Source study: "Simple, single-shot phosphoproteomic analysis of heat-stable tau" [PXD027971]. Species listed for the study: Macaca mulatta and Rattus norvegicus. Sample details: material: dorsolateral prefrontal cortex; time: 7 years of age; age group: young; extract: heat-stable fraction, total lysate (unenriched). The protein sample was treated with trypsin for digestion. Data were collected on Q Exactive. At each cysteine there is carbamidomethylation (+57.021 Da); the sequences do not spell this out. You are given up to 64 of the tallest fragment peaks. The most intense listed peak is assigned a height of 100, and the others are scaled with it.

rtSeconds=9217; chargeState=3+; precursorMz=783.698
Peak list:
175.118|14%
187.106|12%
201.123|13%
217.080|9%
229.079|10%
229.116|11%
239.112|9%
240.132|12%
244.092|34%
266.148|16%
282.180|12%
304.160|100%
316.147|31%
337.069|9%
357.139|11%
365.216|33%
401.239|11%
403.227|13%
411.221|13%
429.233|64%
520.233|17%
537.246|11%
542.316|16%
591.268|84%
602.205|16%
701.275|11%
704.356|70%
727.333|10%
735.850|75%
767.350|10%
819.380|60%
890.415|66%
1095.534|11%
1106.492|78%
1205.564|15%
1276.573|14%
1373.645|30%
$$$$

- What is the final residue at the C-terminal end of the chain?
  The residue is arginine (R).

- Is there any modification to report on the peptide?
  Yes, the peptide bears phosphorylation on S2.

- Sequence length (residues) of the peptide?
  It has 21 residues.

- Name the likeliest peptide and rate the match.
  LS[Phospho]VEIPCPPAVSEADLATDER
How sure: firm, 98%
Alternatives: none in contention

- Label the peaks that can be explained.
  175.118 -> y1, 304.160 -> y2, 520.233 -> y4, 591.268 -> y5, 704.356 -> y6, 819.380 -> y7, 890.415 -> y8, 1106.492 -> y10, 1205.564 -> y11, 1373.645 -> y13, 735.850 -> y14^2, 727.333 -> y14-NH3^2, 282.180 -> b3-H3PO4, 411.221 -> b4-H3PO4, 187.106 -> internal VS, 201.123 -> internal VE-CO, 217.080 -> internal SE, 229.116 -> internal VE, 266.148 -> internal PPA, 316.147 -> internal VSE, 365.216 -> internal PPAV

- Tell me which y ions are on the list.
  y1, y2, y4, y5, y6, y7, y8, y10, y11, y13 and y14.